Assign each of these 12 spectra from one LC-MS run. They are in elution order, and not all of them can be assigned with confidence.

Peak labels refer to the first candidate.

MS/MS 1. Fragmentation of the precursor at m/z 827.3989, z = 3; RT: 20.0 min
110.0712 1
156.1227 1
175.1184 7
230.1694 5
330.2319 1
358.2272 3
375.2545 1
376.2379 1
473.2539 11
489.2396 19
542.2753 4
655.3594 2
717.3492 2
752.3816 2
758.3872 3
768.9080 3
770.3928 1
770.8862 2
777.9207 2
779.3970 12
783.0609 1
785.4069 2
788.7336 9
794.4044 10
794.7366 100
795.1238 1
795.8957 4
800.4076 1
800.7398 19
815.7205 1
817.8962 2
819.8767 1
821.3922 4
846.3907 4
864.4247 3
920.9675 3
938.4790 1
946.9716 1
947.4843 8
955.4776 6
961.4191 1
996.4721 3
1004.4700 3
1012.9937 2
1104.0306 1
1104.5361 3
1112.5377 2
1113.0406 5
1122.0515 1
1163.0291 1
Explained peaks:
prec-H3PO4 3+	794.7366
y4	489.2396
b2	473.2539
b13-H3PO4 2+	947.4843
y1	175.1184
y15-H3PO4 2+	955.4776
whole tag	230.1694
y7	846.3907
y12 2+	795.8957
b3-H3PO4	542.2753
prec-H2O 3+	821.3922
b10-H3PO4 2+	768.9080
b1	358.2272
b13 2+	996.4721
y13 2+	864.4247
y14 2+	920.9675
y15 2+	1004.4700
b16-H3PO4 2+	1104.5361
y11 2+	752.3816
b4-H3PO4	655.3594
y6	717.3492
y16-H3PO4 2+	1012.9937
b10 2+	817.8962
Imm-H	110.0712
y8	961.4191
a1	330.2319
Suggested sequence: [TMT6plex]-QN[Deamidated]S[Phospho]IHSGQK[TMT6plex]DELDGQER
Probability: 90%
Also possible: -
Mods: a TMT 6/10/11-plex tag on the N-terminus, deamidation on N2, phosphorylation on S3 and a TMT 6/10/11-plex tag on K9 | Organism: Danio rerio

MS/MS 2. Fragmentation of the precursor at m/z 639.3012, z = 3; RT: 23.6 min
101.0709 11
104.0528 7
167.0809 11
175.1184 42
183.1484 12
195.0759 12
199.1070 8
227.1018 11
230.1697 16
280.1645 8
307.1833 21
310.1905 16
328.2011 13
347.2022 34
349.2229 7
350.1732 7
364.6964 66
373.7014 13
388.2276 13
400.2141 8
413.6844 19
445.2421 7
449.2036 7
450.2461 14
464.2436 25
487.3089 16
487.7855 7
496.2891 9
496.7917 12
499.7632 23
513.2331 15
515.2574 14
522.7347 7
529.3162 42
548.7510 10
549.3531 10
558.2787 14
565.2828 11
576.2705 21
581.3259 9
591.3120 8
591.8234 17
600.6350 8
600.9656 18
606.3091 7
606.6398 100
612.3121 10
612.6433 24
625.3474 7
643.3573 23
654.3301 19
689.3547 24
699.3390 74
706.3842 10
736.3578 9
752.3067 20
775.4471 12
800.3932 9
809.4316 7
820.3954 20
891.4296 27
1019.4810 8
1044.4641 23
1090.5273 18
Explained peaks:
prec-H3PO4 3+	606.6398
b5-H3PO4 2+	364.6964
y1	175.1184
y3	347.2022
y8	891.4296
b7-H3PO4 2+	464.2436
y6	689.3547
b8-H3PO4 2+	499.7632
b4-H3PO4 2+	307.1833
y5	576.2705
y7	820.3954
b5 2+	413.6844
y10	1090.5273
whole tag	230.1697
b7 2+	513.2331
b9-H3PO4 2+	565.2828
Imm-Q	101.0709
b8 2+	548.7510
b12-H3PO4 2+	736.3578
b6-H3PO4 2+	400.2141
y9	1019.4810
Imm-M	104.0528
b6 2+	449.2036
Suggested sequence: [TMT6plex]-RTGS[Phospho]N[Deamidated]AQAMLNDTAR
Probability: 90%
Also possible: -
Mods: a TMT 6/10/11-plex tag on the N-terminus, phosphorylation on S4 and deamidation on N5 | Organism: Danio rerio

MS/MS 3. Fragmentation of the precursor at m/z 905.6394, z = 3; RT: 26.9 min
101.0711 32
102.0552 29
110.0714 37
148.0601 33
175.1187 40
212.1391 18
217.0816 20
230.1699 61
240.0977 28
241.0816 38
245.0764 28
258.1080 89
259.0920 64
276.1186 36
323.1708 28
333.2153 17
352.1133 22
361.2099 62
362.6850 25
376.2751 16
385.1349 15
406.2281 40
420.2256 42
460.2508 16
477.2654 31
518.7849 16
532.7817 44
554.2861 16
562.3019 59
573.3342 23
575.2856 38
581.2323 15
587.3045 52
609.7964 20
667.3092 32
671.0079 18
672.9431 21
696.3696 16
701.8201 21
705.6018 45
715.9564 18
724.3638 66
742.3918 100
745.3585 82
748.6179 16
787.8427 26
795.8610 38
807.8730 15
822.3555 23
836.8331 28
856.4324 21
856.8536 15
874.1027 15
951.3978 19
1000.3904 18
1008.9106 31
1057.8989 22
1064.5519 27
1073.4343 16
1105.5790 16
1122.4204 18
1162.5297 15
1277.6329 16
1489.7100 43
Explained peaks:
y2-H2O	258.1080
b4	724.3638
y2-NH3	259.0920
b1	361.2099
whole tag	230.1699
b3	587.3045
b8 2+	575.2856
Imm-H	110.0714
y2	276.1186
y1	148.0601
b10-H3PO4 2+	667.3092
Imm-Q	101.0711
Imm-E	102.0552
b13-H3PO4 2+	836.8331
b4 2+	362.6850
b9-H3PO4 2+	609.7964
a1	333.2153
a4	696.3696
Suggested sequence: [TMT6plex]-MPEHPGRDS[Phospho]DS[Phospho]GDS[Phospho]EEDEQE
Probability: 90%
Also possible: -
Mods: a TMT 6/10/11-plex tag on the N-terminus, phosphorylation on S9, phosphorylation on S11 and phosphorylation on S14 | Organism: Danio rerio

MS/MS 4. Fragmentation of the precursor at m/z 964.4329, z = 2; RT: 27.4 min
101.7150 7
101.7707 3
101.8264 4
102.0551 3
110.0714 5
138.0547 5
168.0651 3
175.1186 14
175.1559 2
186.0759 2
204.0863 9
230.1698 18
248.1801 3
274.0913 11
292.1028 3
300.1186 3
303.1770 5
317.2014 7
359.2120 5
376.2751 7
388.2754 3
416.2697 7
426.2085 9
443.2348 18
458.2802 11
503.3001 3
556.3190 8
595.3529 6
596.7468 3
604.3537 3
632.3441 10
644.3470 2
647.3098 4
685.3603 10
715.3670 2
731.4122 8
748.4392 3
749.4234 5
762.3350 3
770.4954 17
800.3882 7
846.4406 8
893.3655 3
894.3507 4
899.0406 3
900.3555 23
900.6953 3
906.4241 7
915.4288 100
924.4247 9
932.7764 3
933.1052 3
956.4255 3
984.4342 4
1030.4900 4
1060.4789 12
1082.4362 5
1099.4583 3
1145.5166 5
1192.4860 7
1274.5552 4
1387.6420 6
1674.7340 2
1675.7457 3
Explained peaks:
whole tag	230.1698
y4	443.2348
y1	175.1186
b4	632.3441
y6	685.3603
y4-NH3	426.2085
b5	731.4122
y5	556.3190
b6	846.4406
b2	416.2697
y7	800.3882
b1	317.2014
b11-H3PO4	1387.6420
b9-H3PO4	1145.5166
y9-H3PO4	984.4342
b10-H3PO4	1274.5552
b8-H3PO4	1030.4900
y10-H3PO4	1099.4583
a4	604.3537
Imm-E	102.0551
b3	503.3001
a2	388.2754
Suggested sequence: [TMT6plex]-SVSEVN[Deamidated]S[Phospho]DDEIPGNR
Probability: 90%
Also possible: -
Mods: a TMT 6/10/11-plex tag on the N-terminus, deamidation on N6 and phosphorylation on S7 | Organism: Danio rerio

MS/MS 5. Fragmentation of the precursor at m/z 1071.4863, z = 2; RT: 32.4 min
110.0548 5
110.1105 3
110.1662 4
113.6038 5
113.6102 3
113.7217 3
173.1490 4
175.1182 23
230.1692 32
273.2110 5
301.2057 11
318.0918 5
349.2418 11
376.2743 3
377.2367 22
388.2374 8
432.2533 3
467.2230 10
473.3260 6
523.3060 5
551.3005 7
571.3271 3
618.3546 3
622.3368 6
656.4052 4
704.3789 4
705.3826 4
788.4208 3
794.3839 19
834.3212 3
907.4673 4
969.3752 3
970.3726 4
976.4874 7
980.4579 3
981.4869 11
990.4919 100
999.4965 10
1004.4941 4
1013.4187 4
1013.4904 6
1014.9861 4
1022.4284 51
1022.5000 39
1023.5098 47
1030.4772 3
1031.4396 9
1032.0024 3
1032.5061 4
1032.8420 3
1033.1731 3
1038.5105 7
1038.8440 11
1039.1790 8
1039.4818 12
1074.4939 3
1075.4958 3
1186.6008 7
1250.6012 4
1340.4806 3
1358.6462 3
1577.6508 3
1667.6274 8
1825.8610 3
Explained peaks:
prec-H3PO4 2+	1022.5000
whole tag	230.1692
y1	175.1182
b6	794.3839
prec-CH4SO 2+	1039.4818
b1	301.2057
b2	388.2374
b3	551.3005
b8-H3PO4	976.4874
b4	622.3368
a1	273.2110
a3	523.3060
y12-H3PO4	1250.6012
y7	705.3826
y10-CH4SO	1004.4941
b7	907.4673
y4	432.2533
y6	618.3546
y8-CH4SO	788.4208
Suggested sequence: [TMT6plex]-ASYAGDLS[Phospho]SEM[Oxidation]SSVASVR
Probability: 70%
Also possible: [TMT6plex]-ASYAGDLSS[Phospho]EM[Oxidation]SSVASVR 25%
Too few site-determining ions to place the modification firmly.

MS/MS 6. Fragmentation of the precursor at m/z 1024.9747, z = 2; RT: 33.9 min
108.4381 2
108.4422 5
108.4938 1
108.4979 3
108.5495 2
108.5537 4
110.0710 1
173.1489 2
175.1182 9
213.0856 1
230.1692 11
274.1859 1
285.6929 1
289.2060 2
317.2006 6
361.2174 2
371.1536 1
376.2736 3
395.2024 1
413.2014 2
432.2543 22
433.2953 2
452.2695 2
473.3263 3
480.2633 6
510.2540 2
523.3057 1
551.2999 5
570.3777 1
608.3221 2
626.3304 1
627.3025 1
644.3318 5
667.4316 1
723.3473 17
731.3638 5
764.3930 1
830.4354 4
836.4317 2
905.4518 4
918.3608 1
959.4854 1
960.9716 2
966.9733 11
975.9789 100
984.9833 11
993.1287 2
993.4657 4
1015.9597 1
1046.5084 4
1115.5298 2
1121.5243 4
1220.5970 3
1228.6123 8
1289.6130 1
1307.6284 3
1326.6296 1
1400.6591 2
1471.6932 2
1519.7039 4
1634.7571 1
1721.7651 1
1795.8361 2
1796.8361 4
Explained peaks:
prec-H3PO4 2+	975.9789
y4	432.2543
b5	723.3473
whole tag	230.1692
y1	175.1182
y12-H3PO4	1228.6123
b2	480.2633
b1	317.2006
b3	551.2999
y6	644.3318
y7	731.3638
y10	1046.5084
b13-H3PO4	1519.7039
b9-H3PO4	1121.5243
b7-H3PO4	905.4518
y8	830.4354
b10-H3PO4	1220.5970
b11-H3PO4	1307.6284
int. EVSP	413.2014
y11-H3PO4	1115.5298
y14-H3PO4	1400.6591
b6	836.4317
a1	289.2060
a2	452.2695
y3	361.2174
y15-H3PO4	1471.6932
b4	608.3221
prec-H2O 2+	1015.9597
int. SPDA	371.1536
y2	274.1859
int. PD	213.0856
y16-H3PO4	1634.7571
y6-NH3	627.3025
a3	523.3057
Suggested sequence: [TMT6plex]-SYAGDLS[Phospho]SEVSPDASVR
Probability: 98%
Also possible: -
Mods: a TMT 6/10/11-plex tag on the N-terminus and phosphorylation on S7

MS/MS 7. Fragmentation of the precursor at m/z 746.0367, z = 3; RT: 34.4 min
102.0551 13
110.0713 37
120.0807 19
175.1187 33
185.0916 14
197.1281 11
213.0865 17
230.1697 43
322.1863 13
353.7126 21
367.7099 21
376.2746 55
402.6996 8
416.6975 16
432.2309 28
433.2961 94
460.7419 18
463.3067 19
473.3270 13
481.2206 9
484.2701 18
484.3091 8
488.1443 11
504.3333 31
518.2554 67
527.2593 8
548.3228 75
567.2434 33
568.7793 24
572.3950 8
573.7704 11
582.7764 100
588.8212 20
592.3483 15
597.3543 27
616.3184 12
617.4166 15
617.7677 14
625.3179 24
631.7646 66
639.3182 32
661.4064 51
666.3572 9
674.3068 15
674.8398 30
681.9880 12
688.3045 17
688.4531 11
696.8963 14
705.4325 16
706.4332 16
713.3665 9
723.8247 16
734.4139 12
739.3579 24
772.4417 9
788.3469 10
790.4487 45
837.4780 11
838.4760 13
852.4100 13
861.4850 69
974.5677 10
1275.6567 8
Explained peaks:
b9-H3PO4 2+	582.7764
y2	433.2961
y3	548.3228
y6	861.4850
b8-H3PO4 2+	518.2554
b9 2+	631.7646
y1	376.2746
y4	661.4064
y5	790.4487
whole tag	230.1697
Imm-H	110.0713
b8 2+	567.2434
b10-H3PO4 2+	639.3182
b11-H3PO4 2+	674.8398
b6-H3PO4 2+	432.2309
b4-H3PO4	597.3543
b12-H3PO4 2+	739.3579
b5-H3PO4 2+	367.7099
b7-H3PO4 2+	460.7419
b3-H3PO4	484.2701
b10 2+	688.3045
b5 2+	416.6975
b11 2+	723.8247
Imm-E	102.0551
b5-H3PO4	734.4139
y7	974.5677
b12 2+	788.3469
y5-H2O	772.4417
b6 2+	481.2206
y10	1275.6567
Suggested sequence: [TMT6plex]-QGS[Phospho]LHEGDEIAEIN[Deamidated]GK[TMT6plex]
Probability: 90%
Also possible: -
Mods: a TMT 6/10/11-plex tag on the N-terminus, phosphorylation on S3, deamidation on N14 and a TMT 6/10/11-plex tag on K16 | Organism: Danio rerio

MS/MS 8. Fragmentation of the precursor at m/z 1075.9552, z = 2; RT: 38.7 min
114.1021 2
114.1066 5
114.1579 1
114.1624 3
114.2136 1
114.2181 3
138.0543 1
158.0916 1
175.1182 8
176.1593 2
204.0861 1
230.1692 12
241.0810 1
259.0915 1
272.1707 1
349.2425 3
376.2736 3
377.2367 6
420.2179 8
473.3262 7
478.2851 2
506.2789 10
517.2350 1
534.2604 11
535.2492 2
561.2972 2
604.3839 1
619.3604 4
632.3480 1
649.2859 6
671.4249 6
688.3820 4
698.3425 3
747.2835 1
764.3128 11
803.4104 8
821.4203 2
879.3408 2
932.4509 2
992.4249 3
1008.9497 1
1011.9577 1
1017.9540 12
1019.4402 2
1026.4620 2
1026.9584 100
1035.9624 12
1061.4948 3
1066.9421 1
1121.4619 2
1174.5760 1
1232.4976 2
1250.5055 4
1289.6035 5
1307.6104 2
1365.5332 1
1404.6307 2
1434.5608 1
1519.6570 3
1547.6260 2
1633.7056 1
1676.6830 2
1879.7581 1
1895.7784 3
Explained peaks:
prec-H3PO4 2+	1026.9584
whole tag	230.1692
y7	764.3128
y5	534.2604
b2	506.2789
b5-H3PO4	803.4104
y1	175.1182
y4	420.2179
y6	649.2859
b1	377.2367
b9-H3PO4	1289.6035
b4-H3PO4	688.3820
y11	1250.5055
b3	619.3604
b7-H3PO4	1061.4948
a1	349.2425
b11-H3PO4	1519.6570
y9	992.4249
b10-H3PO4	1404.6307
a2	478.2851
y10	1121.4619
y8	879.3408
y15-H3PO4	1676.6830
y14-H3PO4	1547.6260
b6-H3PO4	932.4509
y11-H2O	1232.4976
y12	1365.5332
y13-H3PO4	1434.5608
y5-NH3	517.2350
b8-H3PO4	1174.5760
int. EE	259.0915
prec-H2O 2+	1066.9421
y1-NH3	158.0916
y7-NH3	747.2835
b12-H3PO4	1633.7056
int. EE-H2O	241.0810
Suggested sequence: [TMT6plex]-FELS[Phospho]DEELDN[Deamidated]DNSSAR
Probability: 90%
Also possible: -
Mods: a TMT 6/10/11-plex tag on the N-terminus, phosphorylation on S4 and deamidation on N10 | Organism: Danio rerio

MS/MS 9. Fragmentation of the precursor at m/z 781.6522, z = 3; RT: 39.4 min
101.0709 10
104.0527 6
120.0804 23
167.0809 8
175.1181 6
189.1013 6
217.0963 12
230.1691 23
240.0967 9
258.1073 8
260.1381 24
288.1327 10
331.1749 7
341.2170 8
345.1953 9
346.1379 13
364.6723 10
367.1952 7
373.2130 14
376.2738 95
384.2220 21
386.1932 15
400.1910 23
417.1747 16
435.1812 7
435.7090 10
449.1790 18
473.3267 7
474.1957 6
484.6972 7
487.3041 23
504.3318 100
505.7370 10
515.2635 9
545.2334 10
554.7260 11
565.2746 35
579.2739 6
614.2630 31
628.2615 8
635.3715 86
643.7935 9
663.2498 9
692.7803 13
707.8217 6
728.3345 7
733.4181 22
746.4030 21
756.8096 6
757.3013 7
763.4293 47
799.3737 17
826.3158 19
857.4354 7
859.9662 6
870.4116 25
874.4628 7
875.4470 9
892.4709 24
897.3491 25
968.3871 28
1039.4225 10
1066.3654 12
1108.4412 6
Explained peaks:
y2	504.3318
y1	376.2738
y3	635.3715
y4	763.4293
b8-H3PO4	968.3871
b7-H3PO4	897.3491
y5	892.4709
y2-NH3	487.3041
Imm-F	120.0804
whole tag	230.1691
y4-NH3	746.4030
b6-H3PO4	826.3158
b8	1066.3654
b9-H3PO4	1039.4225
Imm-Q	101.0709
b3-H3PO4	515.2635
b1	345.1953
int. EQ-H2O	240.0967
y5-NH3	875.4470
int. EQ	258.1073
y5-H2O	874.4628
Imm-M	104.0527
Suggested sequence: [TMT6plex]-DTS[Phospho]SGS[Phospho]AAAS[Phospho]FEQMQK[TMT6plex]
Probability: 50%
Also possible: [TMT6plex]-DTSS[Phospho]GS[Phospho]AAAS[Phospho]FEQMQK[TMT6plex] 25%; [TMT6plex]-DT[Phospho]SSGS[Phospho]AAAS[Phospho]FEQMQK[TMT6plex] 15%; [TMT6plex]-DTS[Phospho]S[Phospho]GSAAAS[Phospho]FEQMQK[TMT6plex] 5%
Too few site-determining ions to place the modification firmly.

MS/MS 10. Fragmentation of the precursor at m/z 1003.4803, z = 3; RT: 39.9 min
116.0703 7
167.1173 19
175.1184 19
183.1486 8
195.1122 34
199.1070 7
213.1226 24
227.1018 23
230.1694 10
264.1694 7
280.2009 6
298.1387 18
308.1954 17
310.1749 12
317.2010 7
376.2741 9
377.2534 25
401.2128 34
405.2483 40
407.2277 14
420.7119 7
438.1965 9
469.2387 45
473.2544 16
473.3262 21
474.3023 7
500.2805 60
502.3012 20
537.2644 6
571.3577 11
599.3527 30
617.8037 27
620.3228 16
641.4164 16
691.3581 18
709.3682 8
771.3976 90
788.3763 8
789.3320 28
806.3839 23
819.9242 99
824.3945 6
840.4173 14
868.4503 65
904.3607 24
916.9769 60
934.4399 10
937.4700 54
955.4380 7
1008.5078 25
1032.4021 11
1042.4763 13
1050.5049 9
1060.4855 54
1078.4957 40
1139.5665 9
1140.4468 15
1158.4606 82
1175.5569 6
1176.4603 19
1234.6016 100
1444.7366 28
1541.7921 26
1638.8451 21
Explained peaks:
y11	1234.6016
y15 2+	819.9242
y14 2+	771.3976
b9-H2O	1158.4606
y16 2+	868.4503
y4	500.2805
y17 2+	916.9769
y8	937.4700
y8 2+	469.2387
b9-H3PO4	1078.4957
int. PPPI	405.2483
int. PP	195.1122
y3	401.2128
int. PPPPPI	599.3527
y13	1444.7366
y11 2+	617.8037
y14	1541.7921
y9	1008.5078
b6-H2O	806.3839
int. PE	227.1018
y15	1638.8451
int. PPPPI	502.3012
int. PP-CO	167.1173
y1	175.1184
int. PEA	298.1387
b5-H2O	691.3581
int. PPI	308.1954
b3-H2O	473.2544
b4-H2O	620.3228
y7	840.4173
whole tag	230.1694
b7-H2O	934.4399
int. PPQD	438.1965
b5	709.3682
b1	317.2010
y7 2+	420.7119
int. PE-CO	199.1070
int. PPQDV	537.2644
b6	824.3945
b10-H3PO4	1175.5569
Suggested sequence: [TMT6plex]-SSSFAN[Deamidated]QGS[Phospho]PPPPPIPEAPPQDVPER
Probability: 90%
Also possible: -
Mods: a TMT 6/10/11-plex tag on the N-terminus, deamidation on N6 and phosphorylation on S9 | Organism: Danio rerio

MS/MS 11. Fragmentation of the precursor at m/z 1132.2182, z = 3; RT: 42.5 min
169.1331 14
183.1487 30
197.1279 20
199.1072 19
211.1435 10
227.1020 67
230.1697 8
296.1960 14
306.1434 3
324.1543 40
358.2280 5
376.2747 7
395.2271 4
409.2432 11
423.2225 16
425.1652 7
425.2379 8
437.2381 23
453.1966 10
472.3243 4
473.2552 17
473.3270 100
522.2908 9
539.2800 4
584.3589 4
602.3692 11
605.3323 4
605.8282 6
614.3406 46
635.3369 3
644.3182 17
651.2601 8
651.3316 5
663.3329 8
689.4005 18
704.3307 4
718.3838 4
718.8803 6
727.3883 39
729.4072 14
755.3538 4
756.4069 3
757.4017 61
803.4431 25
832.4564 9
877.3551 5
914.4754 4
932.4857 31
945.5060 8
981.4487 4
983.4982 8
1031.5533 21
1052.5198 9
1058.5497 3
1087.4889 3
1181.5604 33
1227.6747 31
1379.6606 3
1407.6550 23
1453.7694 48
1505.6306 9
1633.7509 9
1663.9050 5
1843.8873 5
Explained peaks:
y2	473.3270
int. PE	227.1020
b5	757.4017
y11	1453.7694
y9 2+	614.3406
int. PEP	324.1543
y11 2+	727.3883
b9-H3PO4	1181.5604
y9	1227.6747
y6	932.4857
int. LP-CO	183.1487
y5	803.4431
b11-H3PO4	1407.6550
int. PEPI	437.2381
y7	1031.5533
int. PV	197.1279
int. PE-CO	199.1072
y4	689.4005
b2	473.2552
b4	644.3182
int. PEPV	423.2225
a5	729.4072
int. PV-CO	169.1331
int. PVV	296.1960
y3	602.3692
int. LP	211.1435
int. EPEP	453.1966
y13 2+	832.4564
b13-H3PO4	1633.7509
b11	1505.6306
int. PEPVV	522.2908
b8-H3PO4	1052.5198
int. PEPEPI	663.3329
y15 2+	945.5060
b7	983.4982
whole tag	230.1697
int. EPVV	425.2379
y1	376.2747
y9-NH3 2+	605.8282
y11-NH3 2+	718.8803
b15-H3PO4	1843.8873
y13	1663.9050
b1	358.2280
int. PEPVVE	651.3316
y3-H2O	584.3589
y6-H2O	914.4754
y11-H2O 2+	718.3838
int. PVVEN	539.2800
y9-H2O 2+	605.3323
int. PEP-H2O	306.1434
y17 2+	1058.5497
Suggested sequence: [TMT6plex]-QN[Deamidated]GNLPES[Phospho]EPEPEPIPEPVVENSEPK[TMT6plex]
Probability: 90%
Also possible: -
Mods: a TMT 6/10/11-plex tag on the N-terminus, deamidation on N2, phosphorylation on S8 and a TMT 6/10/11-plex tag on K26 | Organism: Danio rerio

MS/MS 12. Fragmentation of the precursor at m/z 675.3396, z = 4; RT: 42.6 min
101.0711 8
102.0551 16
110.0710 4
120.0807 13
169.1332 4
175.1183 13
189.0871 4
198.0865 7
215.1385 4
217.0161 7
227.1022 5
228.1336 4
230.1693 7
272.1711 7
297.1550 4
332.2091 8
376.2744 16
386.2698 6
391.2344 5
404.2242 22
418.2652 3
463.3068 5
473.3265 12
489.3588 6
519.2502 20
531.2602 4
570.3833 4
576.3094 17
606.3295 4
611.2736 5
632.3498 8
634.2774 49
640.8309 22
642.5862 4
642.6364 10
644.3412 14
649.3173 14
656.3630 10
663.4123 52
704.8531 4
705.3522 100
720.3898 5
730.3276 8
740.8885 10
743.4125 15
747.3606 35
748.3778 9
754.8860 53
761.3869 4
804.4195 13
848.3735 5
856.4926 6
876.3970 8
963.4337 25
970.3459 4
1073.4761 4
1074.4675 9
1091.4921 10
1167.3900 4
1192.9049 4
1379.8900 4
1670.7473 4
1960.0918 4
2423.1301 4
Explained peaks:
b10 2+	705.3522
b11 2+	754.8860
b4-H3PO4	663.4123
y6	634.2774
y7	747.3606
y9	963.4337
y4	404.2242
b9 2+	640.8309
y5	519.2502
b8 2+	576.3094
Imm-E	102.0551
int. PPPVEE	649.3173
b12 2+	804.4195
y1	175.1183
y10	1091.4921
b10-H3PO4 2+	656.3630
y10-NH3	1074.4675
y8	876.3970
Imm-Q	101.0711
y7-NH3	730.3276
b4-H3PO4 2+	332.2091
whole tag	230.1693
b1	386.2698
int. PPPV	391.2344
int. VQ	228.1336
b4	761.3869
y10-H2O	1073.4761
Suggested sequence: [TMT6plex]-RPPT[Phospho]PPPVEEVVQSEIN[Deamidated]DSAAR
Probability: 90%
Also possible: -
Mods: a TMT 6/10/11-plex tag on the N-terminus, phosphorylation on T4 and deamidation on N17 | Organism: Danio rerio

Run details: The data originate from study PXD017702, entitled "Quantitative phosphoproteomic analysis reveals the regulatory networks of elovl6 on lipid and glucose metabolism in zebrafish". Sample origin: Danio rerio. Conditions of this sample: material: liver; extract: IMAC phosphopeptide enrichment; tmt mix: wild type and elovl6 knockout livers. Digestion enzyme: trypsin. For these measurements the instrument was Q Exactive Plus and fragmentation was done by HCD.